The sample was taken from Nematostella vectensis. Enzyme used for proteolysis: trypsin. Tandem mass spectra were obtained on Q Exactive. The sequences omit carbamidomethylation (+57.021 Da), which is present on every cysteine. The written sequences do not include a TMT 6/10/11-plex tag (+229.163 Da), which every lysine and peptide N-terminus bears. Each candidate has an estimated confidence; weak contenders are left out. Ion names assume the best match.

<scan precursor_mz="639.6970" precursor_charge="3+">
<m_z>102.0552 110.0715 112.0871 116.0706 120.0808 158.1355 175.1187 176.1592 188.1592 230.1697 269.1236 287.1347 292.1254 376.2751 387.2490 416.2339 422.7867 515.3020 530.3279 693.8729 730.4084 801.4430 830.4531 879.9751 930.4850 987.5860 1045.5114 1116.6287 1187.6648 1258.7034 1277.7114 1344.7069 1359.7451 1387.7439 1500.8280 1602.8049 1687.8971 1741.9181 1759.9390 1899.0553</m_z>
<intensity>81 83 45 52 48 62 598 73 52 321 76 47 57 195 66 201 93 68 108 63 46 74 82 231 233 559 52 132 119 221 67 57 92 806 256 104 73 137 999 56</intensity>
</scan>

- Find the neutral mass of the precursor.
  Applying (m/z − 1.00728) × 3 yields 1916.069 Da.

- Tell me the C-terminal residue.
  The residue is arginine (R).

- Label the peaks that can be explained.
  175.12 y1 +R; 530.33 y4 +LIE; 730.41 y6 +AE; 801.44 y7 +A; 930.49 y8 +E; 1045.51 y9 +D; 416.23 b2 +AD; 387.25 b3^2+ +K; 987.59 b5 +VD; 1116.63 b6 +E; 1187.66 b7 +A; 1258.70 b8 +A; 1387.74 b9 +E; 1500.83 b10 +L; 287.13 y2-NH3; 1359.75 a9; 102.06 imm E; 112.09 imm R-NH3; 230.17 cleaved tag

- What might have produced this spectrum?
  ADKVDEAAELIER
Assignment confidence: 99%

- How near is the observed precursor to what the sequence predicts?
  That is an error of +3.7 ppm, since the calculated m/z is 639.6946.